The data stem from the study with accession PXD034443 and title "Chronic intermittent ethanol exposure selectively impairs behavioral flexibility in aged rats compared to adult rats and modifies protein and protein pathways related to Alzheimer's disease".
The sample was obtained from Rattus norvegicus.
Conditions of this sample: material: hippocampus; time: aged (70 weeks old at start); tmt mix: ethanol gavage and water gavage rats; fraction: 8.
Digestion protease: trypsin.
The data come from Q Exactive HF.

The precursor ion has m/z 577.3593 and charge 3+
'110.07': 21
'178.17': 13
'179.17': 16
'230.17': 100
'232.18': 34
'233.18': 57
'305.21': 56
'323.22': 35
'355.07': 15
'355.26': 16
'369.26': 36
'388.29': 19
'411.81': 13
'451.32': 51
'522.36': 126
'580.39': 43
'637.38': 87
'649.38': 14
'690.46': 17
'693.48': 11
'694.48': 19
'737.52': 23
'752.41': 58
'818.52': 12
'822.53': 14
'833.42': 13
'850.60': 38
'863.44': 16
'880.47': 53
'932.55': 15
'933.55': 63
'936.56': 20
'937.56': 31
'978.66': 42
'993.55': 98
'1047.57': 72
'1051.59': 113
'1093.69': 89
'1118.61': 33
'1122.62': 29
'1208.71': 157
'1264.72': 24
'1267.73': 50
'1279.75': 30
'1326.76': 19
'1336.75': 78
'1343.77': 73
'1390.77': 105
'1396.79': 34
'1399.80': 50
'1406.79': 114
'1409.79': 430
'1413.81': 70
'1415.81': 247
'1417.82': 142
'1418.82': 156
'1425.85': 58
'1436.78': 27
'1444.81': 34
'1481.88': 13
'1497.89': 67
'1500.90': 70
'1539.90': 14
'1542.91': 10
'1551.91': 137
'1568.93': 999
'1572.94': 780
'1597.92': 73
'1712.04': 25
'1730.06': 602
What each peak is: 451.32 = y1 +K(+304.21); 522.36 = y2 +A; 637.38 = y3 +D; 752.41 = y4 +D; 880.47 = y5 +Q; 993.55 = y6 +L; 737.52 = b1 +(+304.21)-K(+304.21); 369.26 = b1^2; 850.60 = b2 +L; 978.66 = b3 +Q; 1093.69 = b4 +D; 1208.71 = b5 +D; 1279.75 = b6 +A; 863.44 = y5-NH3; 1730.06 = p; 305.21 = tag ion
Best hit: (+304.21)-K(+304.21)LQDDAK(+304.21)
Match probability: 90%
Modified residues: a TMTpro tag on the N-terminus, a TMTpro tag on K1 and a TMTpro tag on K7; Chemical formula: C58[13C]21H135N13[15N]6O22; Calculated monoisotopic mass: 1729.0556 Da; Backbone bonds with an ion: 6 of 6; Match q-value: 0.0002; Measured neutral mass: 1729.056 Da